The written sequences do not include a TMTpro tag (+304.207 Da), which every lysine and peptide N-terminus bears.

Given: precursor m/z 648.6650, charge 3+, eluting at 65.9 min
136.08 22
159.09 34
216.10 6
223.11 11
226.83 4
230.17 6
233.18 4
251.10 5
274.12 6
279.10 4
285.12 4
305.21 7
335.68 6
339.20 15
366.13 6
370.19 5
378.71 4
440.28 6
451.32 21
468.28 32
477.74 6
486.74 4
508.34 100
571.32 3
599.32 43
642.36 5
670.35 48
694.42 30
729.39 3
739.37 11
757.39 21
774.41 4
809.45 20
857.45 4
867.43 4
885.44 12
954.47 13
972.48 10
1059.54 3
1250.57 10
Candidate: YMASQSYDWGK
Confidence in the match: confident
Not ruled out: none
PTMs: only the fixed ones
Formula: C76[13C]14H132N16[15N]4O25S
Theoretical neutral mass: 1942.9744 Da
Error: -0.6 ppm
Share of listed intensity explained: 91%
Backbone bonds with an ion: 10 of 10
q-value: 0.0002
Taxon: Bdellovibrio bacteriovorus
Measured neutral mass: 1942.973 Da
Assignments:
136.08 22 imm. Y
159.09 34 imm. W
216.10 6 internal SQ
223.11 11 internal SY-CO
226.83 4 n/a
230.17 6 n/a
233.18 4 n/a
251.10 5 internal SY
274.12 6 n/a
279.10 4 internal YD
285.12 4 n/a
305.21 7 whole tag
335.68 6 n/a
339.20 15 y3-NH3 2+
366.13 6 internal SYD
370.19 5 n/a
378.71 4 n/a
440.28 6 a1
451.32 21 y1
468.28 32 b1
477.74 6 n/a
486.74 4 n/a
508.34 100 y2
571.32 3 a2
599.32 43 b2
642.36 5 a3
670.35 48 b3
694.42 30 y3
729.39 3 a4
739.37 11 b4-H2O
757.39 21 b4
774.41 4 n/a
809.45 20 y4
857.45 4 a5
867.43 4 b5-H2O
885.44 12 b5
954.47 13 b6-H2O
972.48 10 b6
1059.54 3 y6
1250.57 10 b8

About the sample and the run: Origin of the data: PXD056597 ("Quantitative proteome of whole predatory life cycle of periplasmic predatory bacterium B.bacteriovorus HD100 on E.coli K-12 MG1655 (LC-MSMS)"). Sample from Bdellovibrio bacteriovorus HD100. Sample conditions: strain: HD100 and K-12 MG1655; material: cell pellet; genotype: wild type; medium: Ca/HEPES buffer. Proteins were cut into peptides with trypsin. The mass spectrometer used for acquisition was Orbitrap Fusion Lumos.